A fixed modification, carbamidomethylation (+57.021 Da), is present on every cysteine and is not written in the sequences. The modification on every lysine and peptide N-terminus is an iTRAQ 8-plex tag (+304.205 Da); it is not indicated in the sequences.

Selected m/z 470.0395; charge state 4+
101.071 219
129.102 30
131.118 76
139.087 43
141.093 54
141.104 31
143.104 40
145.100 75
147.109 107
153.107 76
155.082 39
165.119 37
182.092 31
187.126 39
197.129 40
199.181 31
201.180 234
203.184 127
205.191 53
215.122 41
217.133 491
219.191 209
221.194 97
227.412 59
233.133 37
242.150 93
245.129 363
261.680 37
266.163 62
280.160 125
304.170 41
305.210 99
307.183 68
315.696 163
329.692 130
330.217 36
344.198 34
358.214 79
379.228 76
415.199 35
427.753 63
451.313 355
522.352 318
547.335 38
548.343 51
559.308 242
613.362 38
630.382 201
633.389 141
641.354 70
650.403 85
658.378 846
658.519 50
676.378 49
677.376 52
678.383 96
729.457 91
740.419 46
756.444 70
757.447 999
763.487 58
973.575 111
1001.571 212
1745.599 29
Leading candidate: QS(-18.01)GVVPFILQAK (0.85)
Calculated mass: 1876.1396 Da
Precursor mass error: -5.7 ppm
Matched intensity: 62%
Cleavages seen: 8 of 11
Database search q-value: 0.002
Precursor neutral mass: 1876.129 Da
Fragment assignments: 451.31 = y1, 522.35 = y2, 261.68 = y2^2+, 650.40 = y3, 763.49 = y4, 559.31 = b3, 658.38 = b4, 757.45 = b5, 1001.57 = b7, 633.39 = y3-NH3, 641.35 = b4-NH3, 740.42 = b5-NH3, 630.38 = a4, 973.58 = a7, 197.13 = VP internal, 217.13 = PF-CO internal, 242.15 = LQ internal, 245.13 = PF internal, 101.07 = Q immonium, 305.21 = tag ion

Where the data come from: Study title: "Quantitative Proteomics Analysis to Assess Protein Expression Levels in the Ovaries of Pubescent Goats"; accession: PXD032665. Sample: Capra hircus. The peptides result from digestion with trypsin. The mass spectrometer used for acquisition was Q Exactive HF.